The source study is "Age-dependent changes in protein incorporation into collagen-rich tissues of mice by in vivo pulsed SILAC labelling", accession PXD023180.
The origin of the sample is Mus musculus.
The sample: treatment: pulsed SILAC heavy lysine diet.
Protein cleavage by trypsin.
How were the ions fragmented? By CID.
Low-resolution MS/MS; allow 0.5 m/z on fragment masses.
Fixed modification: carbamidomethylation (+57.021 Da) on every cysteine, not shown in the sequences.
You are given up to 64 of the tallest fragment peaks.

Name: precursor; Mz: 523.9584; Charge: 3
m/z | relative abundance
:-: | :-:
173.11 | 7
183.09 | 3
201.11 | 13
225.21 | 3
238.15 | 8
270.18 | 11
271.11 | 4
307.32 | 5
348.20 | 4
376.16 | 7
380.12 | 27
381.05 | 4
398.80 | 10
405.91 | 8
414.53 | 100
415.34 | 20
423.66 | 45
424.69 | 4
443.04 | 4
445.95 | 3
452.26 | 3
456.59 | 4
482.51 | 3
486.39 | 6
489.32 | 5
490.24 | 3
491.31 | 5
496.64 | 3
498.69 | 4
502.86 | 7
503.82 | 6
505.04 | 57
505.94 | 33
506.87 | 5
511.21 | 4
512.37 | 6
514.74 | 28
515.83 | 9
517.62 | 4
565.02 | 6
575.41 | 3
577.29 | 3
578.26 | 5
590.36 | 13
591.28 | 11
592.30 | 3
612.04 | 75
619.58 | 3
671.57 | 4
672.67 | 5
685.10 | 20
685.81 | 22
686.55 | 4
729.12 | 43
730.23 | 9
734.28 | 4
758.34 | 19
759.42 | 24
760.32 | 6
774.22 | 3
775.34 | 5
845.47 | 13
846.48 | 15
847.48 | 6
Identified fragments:
612.04 y(11)^2
729.12 y(13)^2
685.81 y(12)^2
201.11 b(2)
398.80 y(7)^2
173.11 a(2)
307.32 y(3)
348.20 b(3)
774.22 b(7)
183.09 b(2)-18
Likeliest peptide: ISM(+15.99)PDVDLELK(+6.02)GPK(+6.02), 98%
Mods: oxidation on M3, a heavy SILAC label on K11 and a heavy SILAC label on K14
Elemental formula: C56[13C]12H116N16O23S
Error: +0.7 ppm
Explained intensity: 23%
Backbone bonds with an ion: 5 of 13
Organism: Mus musculus
Neutral mass: 1568.853 Da
Order not shown by the fragments: P4-D7, L8-K11, G12-K14